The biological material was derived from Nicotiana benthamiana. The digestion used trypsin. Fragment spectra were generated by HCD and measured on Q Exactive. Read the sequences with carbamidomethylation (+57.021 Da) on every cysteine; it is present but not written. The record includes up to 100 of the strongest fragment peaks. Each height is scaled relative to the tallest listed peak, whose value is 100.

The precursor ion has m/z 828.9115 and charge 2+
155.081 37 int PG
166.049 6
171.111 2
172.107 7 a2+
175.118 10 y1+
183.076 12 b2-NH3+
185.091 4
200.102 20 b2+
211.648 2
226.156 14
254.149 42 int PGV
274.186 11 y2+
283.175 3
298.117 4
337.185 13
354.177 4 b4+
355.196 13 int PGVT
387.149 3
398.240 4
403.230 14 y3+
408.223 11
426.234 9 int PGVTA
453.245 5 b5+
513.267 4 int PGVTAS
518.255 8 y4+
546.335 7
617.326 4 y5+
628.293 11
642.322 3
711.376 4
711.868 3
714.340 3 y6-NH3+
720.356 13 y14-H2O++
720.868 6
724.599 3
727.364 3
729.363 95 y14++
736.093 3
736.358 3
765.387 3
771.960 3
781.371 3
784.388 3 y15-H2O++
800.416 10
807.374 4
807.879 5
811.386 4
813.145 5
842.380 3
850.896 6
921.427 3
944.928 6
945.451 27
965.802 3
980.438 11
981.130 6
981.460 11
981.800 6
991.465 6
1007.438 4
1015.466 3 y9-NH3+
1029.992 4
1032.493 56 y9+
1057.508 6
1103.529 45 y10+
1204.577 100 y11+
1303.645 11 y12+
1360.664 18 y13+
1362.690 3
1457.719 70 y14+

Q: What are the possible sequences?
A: AQPGVTASDVNVDEVR
Estimated confidence: firm

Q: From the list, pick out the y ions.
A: y1, y2, y3, y4, y5, y9, y10, y11, y12, y13 and y14.

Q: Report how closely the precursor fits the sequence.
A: Theoretical m/z 828.9130; mass error -1.8 ppm.

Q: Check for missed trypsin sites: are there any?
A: No missed sites.